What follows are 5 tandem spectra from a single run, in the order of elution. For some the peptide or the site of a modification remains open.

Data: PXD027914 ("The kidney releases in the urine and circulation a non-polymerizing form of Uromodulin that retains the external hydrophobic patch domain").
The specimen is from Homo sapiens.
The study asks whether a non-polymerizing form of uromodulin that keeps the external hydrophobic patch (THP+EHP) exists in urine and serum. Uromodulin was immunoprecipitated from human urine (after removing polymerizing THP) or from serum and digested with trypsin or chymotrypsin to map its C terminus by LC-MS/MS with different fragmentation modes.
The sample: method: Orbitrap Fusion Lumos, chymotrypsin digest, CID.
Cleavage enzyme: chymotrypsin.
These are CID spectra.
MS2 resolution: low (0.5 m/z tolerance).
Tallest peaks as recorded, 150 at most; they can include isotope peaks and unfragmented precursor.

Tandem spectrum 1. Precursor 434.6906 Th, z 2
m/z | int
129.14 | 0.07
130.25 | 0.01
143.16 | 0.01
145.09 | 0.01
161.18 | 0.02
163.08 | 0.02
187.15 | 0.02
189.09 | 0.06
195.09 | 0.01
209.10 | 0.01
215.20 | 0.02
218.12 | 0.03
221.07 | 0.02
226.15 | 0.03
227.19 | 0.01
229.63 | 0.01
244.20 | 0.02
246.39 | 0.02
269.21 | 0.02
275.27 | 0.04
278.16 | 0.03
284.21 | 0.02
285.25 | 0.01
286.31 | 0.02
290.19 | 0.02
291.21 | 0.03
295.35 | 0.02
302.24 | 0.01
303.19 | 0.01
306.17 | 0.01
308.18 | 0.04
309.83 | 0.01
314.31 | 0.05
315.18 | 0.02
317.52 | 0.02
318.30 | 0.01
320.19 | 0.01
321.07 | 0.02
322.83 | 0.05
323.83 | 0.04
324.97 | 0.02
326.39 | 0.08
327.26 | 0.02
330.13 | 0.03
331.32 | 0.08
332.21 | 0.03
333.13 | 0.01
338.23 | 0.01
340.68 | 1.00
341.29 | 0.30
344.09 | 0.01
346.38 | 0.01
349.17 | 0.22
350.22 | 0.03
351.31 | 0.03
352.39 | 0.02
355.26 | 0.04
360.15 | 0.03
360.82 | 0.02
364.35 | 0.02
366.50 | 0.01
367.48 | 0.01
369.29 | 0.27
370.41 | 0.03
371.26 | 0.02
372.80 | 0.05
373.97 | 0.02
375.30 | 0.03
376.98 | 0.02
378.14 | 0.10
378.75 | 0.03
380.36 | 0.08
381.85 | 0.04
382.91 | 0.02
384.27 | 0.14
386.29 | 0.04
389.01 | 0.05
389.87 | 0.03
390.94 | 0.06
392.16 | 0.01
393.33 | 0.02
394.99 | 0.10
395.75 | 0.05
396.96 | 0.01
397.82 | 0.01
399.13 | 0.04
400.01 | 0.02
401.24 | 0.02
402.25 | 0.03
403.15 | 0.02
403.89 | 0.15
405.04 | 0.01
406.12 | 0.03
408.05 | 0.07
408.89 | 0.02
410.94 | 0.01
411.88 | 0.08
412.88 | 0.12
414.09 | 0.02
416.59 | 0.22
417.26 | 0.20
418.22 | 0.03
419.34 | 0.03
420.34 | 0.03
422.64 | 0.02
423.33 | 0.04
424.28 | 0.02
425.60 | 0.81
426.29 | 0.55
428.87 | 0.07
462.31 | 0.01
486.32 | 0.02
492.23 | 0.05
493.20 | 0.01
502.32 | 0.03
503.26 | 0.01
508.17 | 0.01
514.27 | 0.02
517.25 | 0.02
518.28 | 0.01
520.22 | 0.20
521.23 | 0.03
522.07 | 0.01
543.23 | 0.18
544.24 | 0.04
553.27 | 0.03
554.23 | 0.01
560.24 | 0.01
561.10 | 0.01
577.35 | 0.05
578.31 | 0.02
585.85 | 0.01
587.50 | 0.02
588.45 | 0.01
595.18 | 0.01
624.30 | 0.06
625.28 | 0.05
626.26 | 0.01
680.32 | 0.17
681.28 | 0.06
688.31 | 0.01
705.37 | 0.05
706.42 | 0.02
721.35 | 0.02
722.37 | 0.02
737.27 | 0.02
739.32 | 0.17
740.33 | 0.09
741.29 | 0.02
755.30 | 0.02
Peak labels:
b3-18: 308.18
y6^2 or b6^2: 340.68
y3: 349.17
y3 iso1: 350.22
b7^2: 369.29
y7^2: 384.27
precursor-18^2: 425.60
y4: 486.32
b5-18: 502.32
b5-18 iso1: 503.26
b5: 520.22
b5 iso1: 521.23
y5: 543.23
y5 iso1: 544.24
y6 or b6: 680.32
Best hit: TSHGHC[Carbamidomethyl]GL (good)
Protein match: Delta-aminolevulinic acid dehydratase (ALAD, P13716)

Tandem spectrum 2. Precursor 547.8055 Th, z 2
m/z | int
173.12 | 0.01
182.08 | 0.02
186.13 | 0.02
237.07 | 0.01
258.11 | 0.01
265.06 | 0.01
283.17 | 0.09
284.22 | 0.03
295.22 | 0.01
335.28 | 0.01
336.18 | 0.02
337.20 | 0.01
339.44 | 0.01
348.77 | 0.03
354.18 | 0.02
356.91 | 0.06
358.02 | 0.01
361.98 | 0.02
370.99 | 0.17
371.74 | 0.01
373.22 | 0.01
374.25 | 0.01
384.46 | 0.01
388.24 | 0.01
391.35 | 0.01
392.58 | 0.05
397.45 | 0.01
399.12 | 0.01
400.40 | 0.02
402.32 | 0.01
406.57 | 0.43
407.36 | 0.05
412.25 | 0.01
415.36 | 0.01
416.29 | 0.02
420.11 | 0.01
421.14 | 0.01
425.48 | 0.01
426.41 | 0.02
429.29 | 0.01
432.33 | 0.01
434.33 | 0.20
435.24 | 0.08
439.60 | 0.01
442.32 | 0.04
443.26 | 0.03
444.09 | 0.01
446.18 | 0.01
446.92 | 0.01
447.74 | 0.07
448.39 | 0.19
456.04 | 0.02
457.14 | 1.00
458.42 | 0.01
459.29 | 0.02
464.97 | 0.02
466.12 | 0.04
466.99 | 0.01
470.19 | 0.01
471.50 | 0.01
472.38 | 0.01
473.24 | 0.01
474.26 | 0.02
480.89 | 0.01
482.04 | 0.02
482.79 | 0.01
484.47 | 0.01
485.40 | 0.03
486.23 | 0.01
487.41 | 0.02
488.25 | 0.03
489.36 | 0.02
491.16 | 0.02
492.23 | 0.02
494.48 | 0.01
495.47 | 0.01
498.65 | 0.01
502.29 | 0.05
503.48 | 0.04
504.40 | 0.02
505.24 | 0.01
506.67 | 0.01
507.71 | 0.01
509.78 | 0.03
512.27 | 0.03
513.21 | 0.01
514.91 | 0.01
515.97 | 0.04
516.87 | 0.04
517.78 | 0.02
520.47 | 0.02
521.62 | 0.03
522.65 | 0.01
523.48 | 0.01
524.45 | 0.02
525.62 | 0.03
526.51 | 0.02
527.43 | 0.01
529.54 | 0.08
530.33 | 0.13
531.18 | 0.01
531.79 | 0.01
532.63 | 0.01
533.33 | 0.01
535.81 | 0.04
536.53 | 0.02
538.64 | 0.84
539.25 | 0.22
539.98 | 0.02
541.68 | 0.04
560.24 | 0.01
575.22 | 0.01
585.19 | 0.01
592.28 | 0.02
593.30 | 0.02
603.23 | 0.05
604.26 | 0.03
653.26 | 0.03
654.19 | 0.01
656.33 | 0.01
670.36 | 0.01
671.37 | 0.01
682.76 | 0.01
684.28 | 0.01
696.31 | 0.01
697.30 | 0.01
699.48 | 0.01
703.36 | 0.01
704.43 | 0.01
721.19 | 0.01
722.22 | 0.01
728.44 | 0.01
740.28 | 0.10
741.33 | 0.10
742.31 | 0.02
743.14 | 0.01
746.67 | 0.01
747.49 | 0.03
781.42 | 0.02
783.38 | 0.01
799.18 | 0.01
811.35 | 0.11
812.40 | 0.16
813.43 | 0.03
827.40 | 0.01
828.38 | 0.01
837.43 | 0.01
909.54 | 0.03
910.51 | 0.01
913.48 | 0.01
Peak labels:
y1: 182.08
y2: 283.17
b7^2: 406.57
b4: 442.32
b8-18^2: 448.39
b8^2: 457.14
precursor-18^2: 538.64
y5: 653.26
y5 iso1: 654.19
y6: 781.42
b7: 812.40
b7 iso1: 813.43
y7: 909.54
y7 iso1: 910.51
Best hit: GKKKPC[Carbamidomethyl]ITY (good)
Protein match: Cytosolic non-specific dipeptidase (CNDP2, Q96KP4)

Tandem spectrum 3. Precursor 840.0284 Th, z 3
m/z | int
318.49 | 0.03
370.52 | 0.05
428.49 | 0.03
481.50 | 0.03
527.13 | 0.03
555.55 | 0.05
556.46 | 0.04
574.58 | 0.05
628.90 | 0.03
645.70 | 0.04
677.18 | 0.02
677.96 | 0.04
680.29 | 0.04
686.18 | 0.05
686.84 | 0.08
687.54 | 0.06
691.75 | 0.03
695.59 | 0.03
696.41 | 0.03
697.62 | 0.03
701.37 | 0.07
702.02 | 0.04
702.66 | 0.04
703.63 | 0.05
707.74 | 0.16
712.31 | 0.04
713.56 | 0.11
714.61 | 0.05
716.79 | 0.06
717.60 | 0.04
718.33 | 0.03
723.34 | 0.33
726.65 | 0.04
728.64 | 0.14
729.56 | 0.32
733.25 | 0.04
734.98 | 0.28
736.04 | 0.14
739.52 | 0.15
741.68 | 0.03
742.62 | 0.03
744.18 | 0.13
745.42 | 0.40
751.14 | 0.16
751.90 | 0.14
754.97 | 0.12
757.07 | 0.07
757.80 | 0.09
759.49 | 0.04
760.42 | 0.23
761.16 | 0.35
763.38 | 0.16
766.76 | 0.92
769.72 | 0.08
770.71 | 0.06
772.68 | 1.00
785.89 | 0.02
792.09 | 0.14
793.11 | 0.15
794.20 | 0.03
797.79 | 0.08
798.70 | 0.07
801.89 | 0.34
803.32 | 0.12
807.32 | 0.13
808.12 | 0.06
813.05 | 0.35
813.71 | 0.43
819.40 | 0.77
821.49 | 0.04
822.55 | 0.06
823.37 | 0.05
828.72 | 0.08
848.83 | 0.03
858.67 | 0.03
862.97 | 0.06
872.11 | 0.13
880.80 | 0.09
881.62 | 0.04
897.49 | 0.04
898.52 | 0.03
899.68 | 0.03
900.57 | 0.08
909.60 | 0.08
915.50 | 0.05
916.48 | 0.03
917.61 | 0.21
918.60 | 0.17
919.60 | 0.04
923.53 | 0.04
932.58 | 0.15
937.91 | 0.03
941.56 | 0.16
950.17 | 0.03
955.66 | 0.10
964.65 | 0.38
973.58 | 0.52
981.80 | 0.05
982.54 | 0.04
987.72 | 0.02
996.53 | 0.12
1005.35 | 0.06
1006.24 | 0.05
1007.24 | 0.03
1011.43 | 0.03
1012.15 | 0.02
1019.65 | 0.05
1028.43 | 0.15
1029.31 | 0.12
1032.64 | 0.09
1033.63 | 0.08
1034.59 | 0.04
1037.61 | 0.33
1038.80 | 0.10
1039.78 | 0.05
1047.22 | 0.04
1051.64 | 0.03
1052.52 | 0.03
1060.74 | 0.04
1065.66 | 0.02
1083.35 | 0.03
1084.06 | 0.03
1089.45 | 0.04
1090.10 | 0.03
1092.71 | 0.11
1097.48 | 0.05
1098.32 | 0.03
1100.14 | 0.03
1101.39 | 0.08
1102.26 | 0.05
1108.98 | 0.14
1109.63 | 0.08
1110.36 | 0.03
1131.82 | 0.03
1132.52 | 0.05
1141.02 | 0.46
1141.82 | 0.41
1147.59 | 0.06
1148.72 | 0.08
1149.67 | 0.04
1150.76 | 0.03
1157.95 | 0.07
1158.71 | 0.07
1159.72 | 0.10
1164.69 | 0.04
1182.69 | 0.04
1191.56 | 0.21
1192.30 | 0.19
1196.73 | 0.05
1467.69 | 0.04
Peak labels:
b14-18^2: 734.98
b14^2: 744.18
y6: 759.49
y21^3: 761.16
b17^2: 880.80
b9: 915.50
b9 iso1: 916.48
y8: 917.61
y9: 1032.64
b10: 1052.52
b11: 1109.63
y10: 1147.59
Best hit: HTSTAM[Oxidation]AAQHGM[Oxidation]DDDGTGQKQIW (good)
Protein match: Gelsolin (GSN, P06396)

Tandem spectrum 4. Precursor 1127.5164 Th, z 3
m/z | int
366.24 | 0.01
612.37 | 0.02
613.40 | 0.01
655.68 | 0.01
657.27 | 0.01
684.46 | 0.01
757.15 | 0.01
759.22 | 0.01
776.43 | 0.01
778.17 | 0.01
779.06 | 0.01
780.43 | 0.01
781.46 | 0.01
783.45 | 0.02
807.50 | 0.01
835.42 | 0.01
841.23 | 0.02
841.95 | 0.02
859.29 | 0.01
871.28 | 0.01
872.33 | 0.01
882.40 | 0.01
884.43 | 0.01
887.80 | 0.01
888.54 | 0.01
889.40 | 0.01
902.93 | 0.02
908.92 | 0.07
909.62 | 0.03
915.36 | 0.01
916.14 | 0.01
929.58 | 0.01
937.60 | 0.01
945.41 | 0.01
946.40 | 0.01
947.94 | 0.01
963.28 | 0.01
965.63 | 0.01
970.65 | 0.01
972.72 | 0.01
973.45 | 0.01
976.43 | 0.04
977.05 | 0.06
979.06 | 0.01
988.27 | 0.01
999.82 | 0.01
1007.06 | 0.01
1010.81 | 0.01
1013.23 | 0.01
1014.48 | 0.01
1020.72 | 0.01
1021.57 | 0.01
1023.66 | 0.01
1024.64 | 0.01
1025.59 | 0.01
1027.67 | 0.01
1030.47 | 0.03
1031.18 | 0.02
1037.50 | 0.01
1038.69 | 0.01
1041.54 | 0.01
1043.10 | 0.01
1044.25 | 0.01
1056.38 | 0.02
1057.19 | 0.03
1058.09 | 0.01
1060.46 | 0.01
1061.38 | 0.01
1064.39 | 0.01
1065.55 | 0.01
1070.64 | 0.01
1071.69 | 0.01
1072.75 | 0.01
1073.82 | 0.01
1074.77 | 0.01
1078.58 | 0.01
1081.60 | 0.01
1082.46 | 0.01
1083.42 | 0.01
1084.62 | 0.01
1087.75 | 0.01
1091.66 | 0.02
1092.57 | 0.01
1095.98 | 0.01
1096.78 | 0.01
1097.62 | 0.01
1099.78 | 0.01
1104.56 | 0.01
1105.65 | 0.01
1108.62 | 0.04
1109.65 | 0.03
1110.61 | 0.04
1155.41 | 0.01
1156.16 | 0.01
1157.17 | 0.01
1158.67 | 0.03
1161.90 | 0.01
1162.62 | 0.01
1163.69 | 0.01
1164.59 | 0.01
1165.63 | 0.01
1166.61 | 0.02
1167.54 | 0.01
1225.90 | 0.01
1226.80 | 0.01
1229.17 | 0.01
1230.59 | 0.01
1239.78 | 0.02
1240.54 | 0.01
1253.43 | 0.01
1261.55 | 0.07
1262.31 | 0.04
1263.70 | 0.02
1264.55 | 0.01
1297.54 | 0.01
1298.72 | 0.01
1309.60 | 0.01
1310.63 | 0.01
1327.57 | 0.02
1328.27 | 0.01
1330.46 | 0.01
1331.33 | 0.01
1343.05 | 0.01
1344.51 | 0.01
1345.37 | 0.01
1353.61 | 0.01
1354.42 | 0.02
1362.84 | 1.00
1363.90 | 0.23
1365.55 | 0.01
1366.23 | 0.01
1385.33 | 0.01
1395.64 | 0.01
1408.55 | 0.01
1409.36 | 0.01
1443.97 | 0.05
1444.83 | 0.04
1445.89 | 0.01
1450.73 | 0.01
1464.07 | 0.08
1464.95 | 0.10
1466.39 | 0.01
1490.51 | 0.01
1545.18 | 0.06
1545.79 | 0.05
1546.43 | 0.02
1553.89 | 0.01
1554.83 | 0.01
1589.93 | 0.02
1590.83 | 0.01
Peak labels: -
Best hit: unassigned

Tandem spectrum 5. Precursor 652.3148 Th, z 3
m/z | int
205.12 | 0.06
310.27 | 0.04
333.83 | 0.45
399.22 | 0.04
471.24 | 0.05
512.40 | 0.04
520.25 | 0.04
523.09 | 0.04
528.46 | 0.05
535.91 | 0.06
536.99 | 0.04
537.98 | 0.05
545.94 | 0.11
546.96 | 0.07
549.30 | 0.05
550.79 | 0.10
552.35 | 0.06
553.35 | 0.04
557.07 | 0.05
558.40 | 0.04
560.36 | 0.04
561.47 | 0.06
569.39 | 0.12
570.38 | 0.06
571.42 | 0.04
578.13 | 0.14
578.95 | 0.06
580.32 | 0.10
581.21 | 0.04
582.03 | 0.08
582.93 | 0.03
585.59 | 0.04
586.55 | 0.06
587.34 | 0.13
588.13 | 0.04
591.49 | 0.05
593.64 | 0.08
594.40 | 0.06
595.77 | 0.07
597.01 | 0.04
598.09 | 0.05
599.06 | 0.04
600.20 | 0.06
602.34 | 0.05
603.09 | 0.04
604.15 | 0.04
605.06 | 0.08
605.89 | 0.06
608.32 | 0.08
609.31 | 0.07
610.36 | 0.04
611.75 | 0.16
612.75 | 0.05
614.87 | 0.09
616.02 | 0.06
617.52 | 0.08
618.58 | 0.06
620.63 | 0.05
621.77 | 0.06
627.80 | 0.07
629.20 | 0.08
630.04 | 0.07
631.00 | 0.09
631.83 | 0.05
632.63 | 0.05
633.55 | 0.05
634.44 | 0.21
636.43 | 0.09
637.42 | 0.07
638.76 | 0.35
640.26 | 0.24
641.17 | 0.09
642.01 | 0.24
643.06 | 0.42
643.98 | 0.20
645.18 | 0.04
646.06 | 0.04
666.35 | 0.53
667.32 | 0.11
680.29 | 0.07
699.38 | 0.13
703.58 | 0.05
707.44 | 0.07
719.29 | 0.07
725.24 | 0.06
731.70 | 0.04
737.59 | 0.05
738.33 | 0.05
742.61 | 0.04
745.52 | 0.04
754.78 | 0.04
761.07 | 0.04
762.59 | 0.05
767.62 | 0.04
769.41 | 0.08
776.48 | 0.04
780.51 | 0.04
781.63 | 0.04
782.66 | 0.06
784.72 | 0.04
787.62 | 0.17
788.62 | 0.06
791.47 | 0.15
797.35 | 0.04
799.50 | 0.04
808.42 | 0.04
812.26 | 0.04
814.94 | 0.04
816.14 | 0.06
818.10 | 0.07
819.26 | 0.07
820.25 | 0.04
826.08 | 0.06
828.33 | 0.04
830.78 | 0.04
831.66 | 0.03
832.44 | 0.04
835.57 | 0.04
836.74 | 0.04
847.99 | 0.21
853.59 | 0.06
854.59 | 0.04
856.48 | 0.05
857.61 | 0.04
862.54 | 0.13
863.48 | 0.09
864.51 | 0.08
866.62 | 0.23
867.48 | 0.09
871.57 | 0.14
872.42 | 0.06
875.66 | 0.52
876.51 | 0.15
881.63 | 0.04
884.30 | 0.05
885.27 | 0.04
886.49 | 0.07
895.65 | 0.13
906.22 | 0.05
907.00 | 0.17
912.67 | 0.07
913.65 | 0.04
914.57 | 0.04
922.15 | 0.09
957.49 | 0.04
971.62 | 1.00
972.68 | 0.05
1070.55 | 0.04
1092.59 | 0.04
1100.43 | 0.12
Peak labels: -
Best hit: no peptide assigned